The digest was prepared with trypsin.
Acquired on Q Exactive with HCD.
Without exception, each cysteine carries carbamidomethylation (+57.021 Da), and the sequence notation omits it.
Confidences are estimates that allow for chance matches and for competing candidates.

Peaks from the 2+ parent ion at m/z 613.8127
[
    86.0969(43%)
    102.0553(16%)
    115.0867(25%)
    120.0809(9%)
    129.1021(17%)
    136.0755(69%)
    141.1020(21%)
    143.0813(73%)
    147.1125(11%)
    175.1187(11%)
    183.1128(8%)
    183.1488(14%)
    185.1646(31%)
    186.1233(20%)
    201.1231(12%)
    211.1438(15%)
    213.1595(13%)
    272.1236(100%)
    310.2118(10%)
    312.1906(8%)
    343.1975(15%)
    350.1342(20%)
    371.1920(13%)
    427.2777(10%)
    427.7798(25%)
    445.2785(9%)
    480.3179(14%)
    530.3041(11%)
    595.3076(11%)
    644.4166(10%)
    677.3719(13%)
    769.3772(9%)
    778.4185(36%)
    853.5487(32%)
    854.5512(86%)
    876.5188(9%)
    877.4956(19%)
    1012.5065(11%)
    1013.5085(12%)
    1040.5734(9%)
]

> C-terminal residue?
R (arginine).

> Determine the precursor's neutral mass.
With 1.00728 as the proton mass, (m/z − 1.00728) × 2 = 1225.611 Da.

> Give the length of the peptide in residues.
11 residues in total.

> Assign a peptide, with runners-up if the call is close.
DAYVTFGLGQR, 0.99

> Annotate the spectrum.
86.10  Imm-L/I
120.08  Imm-F
136.08  Imm-Y
175.12  y1
350.13  b3
530.30  y5
677.37  y6
778.42  y7
877.50  y8

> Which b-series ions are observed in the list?
b3.

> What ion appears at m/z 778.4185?
The peak at m/z 778.4185 belongs to y7, i.e. the last 7 residues (TFGLGQR), charge 1+.